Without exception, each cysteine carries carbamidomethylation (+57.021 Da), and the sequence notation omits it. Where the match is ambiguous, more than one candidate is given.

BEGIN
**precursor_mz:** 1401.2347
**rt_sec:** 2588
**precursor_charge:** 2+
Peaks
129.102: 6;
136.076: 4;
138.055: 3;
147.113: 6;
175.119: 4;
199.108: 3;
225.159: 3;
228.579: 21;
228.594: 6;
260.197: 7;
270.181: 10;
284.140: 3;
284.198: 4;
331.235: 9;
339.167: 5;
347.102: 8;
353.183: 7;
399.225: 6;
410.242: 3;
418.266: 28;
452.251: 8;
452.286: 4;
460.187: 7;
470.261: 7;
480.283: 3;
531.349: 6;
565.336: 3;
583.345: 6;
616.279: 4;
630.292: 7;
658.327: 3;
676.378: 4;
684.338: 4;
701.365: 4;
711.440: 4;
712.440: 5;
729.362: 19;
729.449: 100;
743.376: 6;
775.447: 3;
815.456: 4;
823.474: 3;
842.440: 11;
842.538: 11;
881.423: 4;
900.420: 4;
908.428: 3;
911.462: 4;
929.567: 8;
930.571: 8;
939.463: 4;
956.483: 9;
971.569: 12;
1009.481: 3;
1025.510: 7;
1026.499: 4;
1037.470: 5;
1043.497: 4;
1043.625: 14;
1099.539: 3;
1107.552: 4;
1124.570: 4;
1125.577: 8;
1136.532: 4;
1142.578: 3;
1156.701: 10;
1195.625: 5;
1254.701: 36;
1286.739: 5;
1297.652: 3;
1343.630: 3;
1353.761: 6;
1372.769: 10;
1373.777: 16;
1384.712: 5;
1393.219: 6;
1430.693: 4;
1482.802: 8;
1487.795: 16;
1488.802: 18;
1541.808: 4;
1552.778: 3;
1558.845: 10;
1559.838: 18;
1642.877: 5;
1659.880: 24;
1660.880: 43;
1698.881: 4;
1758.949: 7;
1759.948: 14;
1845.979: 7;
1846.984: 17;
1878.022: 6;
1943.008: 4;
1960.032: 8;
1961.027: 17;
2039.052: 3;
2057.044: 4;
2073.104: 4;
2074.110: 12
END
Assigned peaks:
y1 +K: 147.11
y2 +L: 260.20
y3 +A: 331.24
y4 +S: 418.27
y5 +I: 531.35
y7 +PT: 729.45
y8 +L: 842.54
y9 +S: 929.57
y11 +IN: 1156.70
y13 +SE: 1372.77
y14 +D: 1487.80
y15 +A: 1558.85
y16 +T: 1659.88
y17 +V: 1758.95
y18 +S: 1845.98
y19 +N: 1960.03
y20 +L: 2073.10
b3 +VGL: 270.18
b6 +LDC: 658.33
b7 +A: 729.36
b8 +L: 842.44
b9 +N: 956.48
b11 +SV: 1142.58
y7-H2O: 711.44
y15-NH3: 1541.81
y19-NH3: 1943.01
b5-H2O: 480.28
b9-NH3: 939.46
b10-H2O: 1025.51
b10-NH3: 1026.50
b11-H2O: 1124.57
b13-NH3: 1297.65
a2: 129.10
a7: 701.37
internal PT: 199.11
internal GLL: 284.20
internal DCA: 347.10
internal GLLD: 399.23
internal LDCA: 460.19
internal PTISA: 470.26
internal PTISAL: 583.35
y9 13C: 930.57
y13 13C: 1373.78
y14 13C: 1488.80
y15 13C: 1559.84
y16 13C: 1660.88
y17 13C: 1759.95
y19 13C: 1961.03
Peptide: VGLLDCALNSVTADSEINSLPTISALK, near certain
PTMs: only the fixed ones
Calculated monoisotopic mass: 2800.4528 Da
Precursor error: +0.7 ppm
Cleavages seen: 19 of 26
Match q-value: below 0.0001
Protein match: Nucleolar protein 10 (NOL10, Q9BSC4)
Protein positions: 211-237
Taxon: Homo sapiens
Observed mass: 2800.455 Da
Order taken from the database: V1-L3, L4-C6, S15-E16, I17-N18, P21-T22

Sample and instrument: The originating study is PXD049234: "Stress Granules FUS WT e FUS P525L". Source organism: Homo sapiens. The study characterises the protein content of stress granules in a neural human cell model carrying wild-type FUS or the ALS-linked FUS P525L mutant. Stress granules induced by arsenite were immunoprecipitated through GFP-tagged G3BP1, with beads-only controls, in triplicate. The sample: material: stress granule immunoprecipitate; genotype: FUS wild type; treatment: anti-GFP pull-down (GFP-G3BP1); stress: sodium arsenite 0.5 mM. Protease used: trypsin. Instrument: Orbitrap Exploris 480, HCD.